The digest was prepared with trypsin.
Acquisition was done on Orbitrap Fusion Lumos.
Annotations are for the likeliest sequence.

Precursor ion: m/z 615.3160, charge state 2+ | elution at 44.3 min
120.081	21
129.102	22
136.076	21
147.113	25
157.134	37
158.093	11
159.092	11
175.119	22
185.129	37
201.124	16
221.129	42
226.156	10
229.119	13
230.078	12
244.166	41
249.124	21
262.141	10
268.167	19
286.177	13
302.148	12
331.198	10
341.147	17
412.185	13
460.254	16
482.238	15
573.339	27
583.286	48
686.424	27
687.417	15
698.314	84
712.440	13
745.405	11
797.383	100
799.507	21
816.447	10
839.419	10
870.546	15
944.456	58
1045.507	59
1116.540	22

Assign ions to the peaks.
175.119 (y1 +R) | 482.238 (y4 +YGS) | 583.286 (y5 +T) | 698.314 (y6 +D) | 797.383 (y7 +V) | 944.456 (y8 +F) | 1045.507 (y9 +T) | 1116.540 (y10 +A) | 185.129 (b2 +LA) | 286.177 (b3 +T) | 158.093 (y1-NH3) | 302.148 (y3-NH3) | 341.147 (y6-NH3++) | 268.167 (b3-H2O) | 157.134 (a2) | 221.129 (internal TF-CO) | 249.124 (internal TF) | 120.081 (Imm-F) | 136.076 (Imm-Y)

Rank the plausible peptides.
LATFVDTYGSR
Certainty: almost certain, 99%

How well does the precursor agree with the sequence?
The expected m/z is 615.3117, making the error +7.0 ppm.